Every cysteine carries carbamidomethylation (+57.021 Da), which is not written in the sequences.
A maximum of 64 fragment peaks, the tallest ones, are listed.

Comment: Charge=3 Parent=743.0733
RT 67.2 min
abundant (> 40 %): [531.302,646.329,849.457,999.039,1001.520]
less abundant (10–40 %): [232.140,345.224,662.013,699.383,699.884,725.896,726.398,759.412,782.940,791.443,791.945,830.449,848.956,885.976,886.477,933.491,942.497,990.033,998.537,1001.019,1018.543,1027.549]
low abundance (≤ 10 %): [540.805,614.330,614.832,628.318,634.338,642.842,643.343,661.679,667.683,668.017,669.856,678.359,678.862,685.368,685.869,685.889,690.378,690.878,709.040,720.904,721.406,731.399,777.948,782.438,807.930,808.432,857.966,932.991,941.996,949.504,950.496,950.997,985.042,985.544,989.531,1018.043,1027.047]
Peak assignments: {"y2 +GR": 232.140, "y3 +I": 345.224, "y4 +W": 531.302, "y5 +D": 646.329, "y6 +L": 759.412, "y7 +A": 830.449, "y15++": 807.930, "b11++": 614.330, "b12++ +G": 642.842, "b13++ +L": 699.383, "b15++ +AL": 791.443, "b16++ +D": 848.956, "b17++ +W": 941.996, "b18++ +I": 998.537, "b19++ +G": 1027.047, "y5-H2O": 628.318, "y19-NH3++": 1027.549, "b10-H2O++": 540.805, "b13-H2O++": 690.378, "b14-H2O++": 725.896, "b15-H2O++": 782.438, "b17-H2O++": 932.991, "b17-NH3++": 933.491, "b18-H2O++": 989.531, "b18-NH3++": 990.033, "b19-H2O++": 1018.043, "b19-NH3++": 1018.543, "b12++ isotope": 643.343, "b13++ isotope": 699.884, "b14-H2O++ isotope": 726.398, "y15++ isotope": 808.432}
Candidates:
  RLITEGVDTLEGLALDWIGR (confidence 0.99)
Modified residues: none
Chemical formula: C99H163N27O31
Precursor mass error: -1.2 ppm
Explained intensity: 51%
Backbone bonds with an ion: 10 of 19
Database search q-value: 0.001
Source protein: Pro-epidermal growth factor (Egf, P01132)
Protein's organism: Mus musculus
Neutral mass: 2226.198 Da
Order taken from the database: R1-E5, G6-E11

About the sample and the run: The sample material stems from Mus musculus. Urine exosomes isolated by differential ultracentrifugation, DTT-treated, urea-denatured, reduced, alkylated, trypsin digested, C18 cleanup; nano-HPLC coupled to LTQ XL Orbitrap, CID top3, label-free quantitation, triplicate runs. Sample details: genotype: humanized sickle cell disease (Townes); material: urinary exosomes. Proteolysis: trypsin. The data were collected using CID fragmentation.